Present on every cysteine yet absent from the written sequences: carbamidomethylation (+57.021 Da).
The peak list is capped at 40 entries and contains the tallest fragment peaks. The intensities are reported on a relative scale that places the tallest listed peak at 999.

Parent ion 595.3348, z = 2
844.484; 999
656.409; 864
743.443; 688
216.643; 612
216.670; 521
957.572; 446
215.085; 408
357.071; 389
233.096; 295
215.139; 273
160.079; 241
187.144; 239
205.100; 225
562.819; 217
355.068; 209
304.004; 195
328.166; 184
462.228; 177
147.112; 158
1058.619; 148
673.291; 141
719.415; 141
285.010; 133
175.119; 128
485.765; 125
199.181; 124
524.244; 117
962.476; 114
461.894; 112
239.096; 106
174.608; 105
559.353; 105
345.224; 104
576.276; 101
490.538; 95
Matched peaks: y1 +R = 175.119; y3 +VA = 345.224; y5 +TI = 559.353; y6 +P = 656.409; y7 +S = 743.443; y8 +T = 844.484; y9 +L = 957.572; y10 +T = 1058.619; b2 +MT = 233.096; b2-H2O = 215.085; b3-H2O = 328.166; a2 = 205.100; internal TL-CO = 187.144; internal TL = 215.139
Suggested sequence: MTLTSPTIVAR - 99%
Modified residues: none
Calculated monoisotopic mass: 1188.6536 Da
Intensity explained: 55%
Backbone bonds with an ion: 8 of 10
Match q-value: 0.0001
Protein match: Nectin 1b (nectin1b, B0JYH6)
Position in protein: 191-201
Species: Danio rerio
Observed mass: 1188.655 Da
Stretches of unproven order: T7-I8, V9-A10

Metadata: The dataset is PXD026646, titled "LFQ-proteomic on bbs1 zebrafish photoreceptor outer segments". Sample organism: Danio rerio. Experimental condition: material: photoreceptor outer segments (retina); genotype: bbs1 knockout; time: adult, 5 months; extract: sucrose gradient enriched outer segments. Proteins were subjected to digestion with trypsin. Acquisition details: instrument Q Exactive HF, fragmentation HCD.